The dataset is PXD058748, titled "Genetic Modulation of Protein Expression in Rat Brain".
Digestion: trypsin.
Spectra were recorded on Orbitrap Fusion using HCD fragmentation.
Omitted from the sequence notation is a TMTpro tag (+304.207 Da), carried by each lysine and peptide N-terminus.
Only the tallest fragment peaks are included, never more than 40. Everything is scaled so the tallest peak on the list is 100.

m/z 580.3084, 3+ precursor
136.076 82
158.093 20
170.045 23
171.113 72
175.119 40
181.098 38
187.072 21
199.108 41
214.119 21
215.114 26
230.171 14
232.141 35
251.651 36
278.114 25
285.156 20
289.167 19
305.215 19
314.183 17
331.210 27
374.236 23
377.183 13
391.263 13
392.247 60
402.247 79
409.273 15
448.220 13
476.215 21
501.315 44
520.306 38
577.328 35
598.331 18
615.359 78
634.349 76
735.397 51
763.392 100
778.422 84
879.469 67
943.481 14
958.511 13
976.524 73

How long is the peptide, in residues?
Residues: 14.

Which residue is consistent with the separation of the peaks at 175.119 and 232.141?
The distance between the peaks is 57.022, which fits the residue mass of glycine (G), 57.021.

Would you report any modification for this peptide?
No, there is none to report.

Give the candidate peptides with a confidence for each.
1) SQGGEPTYNVAVGR (99%)

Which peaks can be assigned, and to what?
y1 +R = 175.119; y2 +G = 232.141; y3 +V = 331.210; y4 +A = 402.247; y5 +V = 501.315; y6 +N = 615.359; y7 +Y = 778.422; y8 +T = 879.469; y9 +P = 976.524; b1 +S = 392.247; b2 +Q = 520.306; b3 +G = 577.328; b4 +G = 634.349; b5 +E = 763.392; y1-NH3 = 158.093; y2-NH3 = 215.114; y3-NH3 = 314.183; y6-NH3 = 598.331; y9-H2O = 958.511; b7-H2O = 943.481; a5 = 735.397; int VA = 171.113; int PT-H2O = 181.098; int GE = 187.072; int PT = 199.108; int NV = 214.119; int YN = 278.114; int NVA = 285.156; int YNV = 377.183; int YNVA = 448.220; int PTYN = 476.215; imm. Y = 136.076; cleaved tag = 305.215

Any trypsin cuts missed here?
Missed cleavages: none.

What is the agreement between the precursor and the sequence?
A theoretical m/z of 580.3063 puts the error at +3.6 ppm.